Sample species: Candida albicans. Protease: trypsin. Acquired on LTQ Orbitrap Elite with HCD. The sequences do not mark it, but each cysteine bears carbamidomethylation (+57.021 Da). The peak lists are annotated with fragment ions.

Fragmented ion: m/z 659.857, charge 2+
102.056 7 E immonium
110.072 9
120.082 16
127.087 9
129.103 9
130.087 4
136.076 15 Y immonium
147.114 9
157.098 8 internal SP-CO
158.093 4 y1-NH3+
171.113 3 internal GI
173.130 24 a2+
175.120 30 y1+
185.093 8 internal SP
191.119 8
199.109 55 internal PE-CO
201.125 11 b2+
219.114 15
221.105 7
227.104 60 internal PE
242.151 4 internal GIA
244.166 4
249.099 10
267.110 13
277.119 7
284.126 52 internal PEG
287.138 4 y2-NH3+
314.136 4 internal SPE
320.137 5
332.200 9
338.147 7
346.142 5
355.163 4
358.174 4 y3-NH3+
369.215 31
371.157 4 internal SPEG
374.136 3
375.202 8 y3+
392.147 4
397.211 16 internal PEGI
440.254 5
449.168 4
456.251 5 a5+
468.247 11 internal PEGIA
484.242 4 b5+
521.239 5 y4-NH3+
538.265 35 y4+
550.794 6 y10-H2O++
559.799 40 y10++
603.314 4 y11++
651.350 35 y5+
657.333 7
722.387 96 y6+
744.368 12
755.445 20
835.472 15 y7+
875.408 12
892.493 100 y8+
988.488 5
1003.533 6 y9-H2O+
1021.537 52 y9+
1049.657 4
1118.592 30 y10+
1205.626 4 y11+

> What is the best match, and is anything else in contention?
LSPEGIAIYAER, probability 0.99

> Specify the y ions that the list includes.
y1, y3, y4, y5, y6, y7, y8, y9, y10 and y11.

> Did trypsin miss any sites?
Missed sites: 0.

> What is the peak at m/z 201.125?
The m/z 201.125 peak is b2+, meaning the first 2 residues (LS), charge 1+.

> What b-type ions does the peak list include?
b2 and b5.